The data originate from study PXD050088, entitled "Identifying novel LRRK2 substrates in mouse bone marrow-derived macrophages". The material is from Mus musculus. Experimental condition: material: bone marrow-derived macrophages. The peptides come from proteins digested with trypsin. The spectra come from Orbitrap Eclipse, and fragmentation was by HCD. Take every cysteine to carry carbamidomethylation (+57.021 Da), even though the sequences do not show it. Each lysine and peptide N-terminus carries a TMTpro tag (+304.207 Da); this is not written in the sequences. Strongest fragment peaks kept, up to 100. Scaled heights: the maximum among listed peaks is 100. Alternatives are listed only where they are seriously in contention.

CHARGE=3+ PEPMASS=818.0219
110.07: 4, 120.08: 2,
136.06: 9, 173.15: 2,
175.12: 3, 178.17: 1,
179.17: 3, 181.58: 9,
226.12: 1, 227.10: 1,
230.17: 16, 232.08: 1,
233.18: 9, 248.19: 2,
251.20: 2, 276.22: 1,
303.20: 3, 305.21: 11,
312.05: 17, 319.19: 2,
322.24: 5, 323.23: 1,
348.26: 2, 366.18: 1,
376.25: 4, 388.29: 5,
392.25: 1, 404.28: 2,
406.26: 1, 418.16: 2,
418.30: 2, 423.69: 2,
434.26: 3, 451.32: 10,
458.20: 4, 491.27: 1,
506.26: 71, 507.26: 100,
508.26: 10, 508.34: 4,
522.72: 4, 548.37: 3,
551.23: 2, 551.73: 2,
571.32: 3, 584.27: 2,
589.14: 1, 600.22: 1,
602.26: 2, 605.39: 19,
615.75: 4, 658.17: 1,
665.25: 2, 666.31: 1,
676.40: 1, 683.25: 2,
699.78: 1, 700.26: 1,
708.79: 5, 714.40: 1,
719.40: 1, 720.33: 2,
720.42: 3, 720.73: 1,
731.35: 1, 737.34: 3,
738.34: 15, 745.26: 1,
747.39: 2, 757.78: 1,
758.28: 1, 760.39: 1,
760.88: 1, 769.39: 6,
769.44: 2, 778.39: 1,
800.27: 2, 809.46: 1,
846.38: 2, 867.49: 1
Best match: EHCDS(+79.97)EGEADAFDPGK 0.99
Chemical formula: C87[13C]14H153N22[15N]4O40PS
Explained intensity: 22%
Bond coverage: 12 of 15
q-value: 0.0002
Protein: Bromodomain-containing protein 9 (Brd9, Q3UQU0)
Protein positions: 99-114
Organism: Mus musculus
Residues the ladder does not order: S5-G7, E8-A9
Assignments:
- y3, 605.39
- tag ion, 305.21
- y1, 451.32
- b10-H3PO4^2, 708.79
- b5-H3PO4^2, 458.20
- y2, 508.34
- b6-H3PO4^2, 522.72
- immonium H, 110.07
- b8-H3PO4^2, 615.75
- b2, 571.32
- y4, 720.42
- y3^2, 303.20
- b1, 434.26
- b4^2, 423.69
- b4, 846.38
- b7-H3PO4^2 M+1, 551.73
- b7-H3PO4^2, 551.23
- immonium F, 120.08
- b10^2 M+1, 758.28
- b10^2, 757.78
- a1, 406.26
- b9^2, 700.26
- b3, 731.35
- b3^2, 366.18
- y5, 867.49
- b7^2, 600.22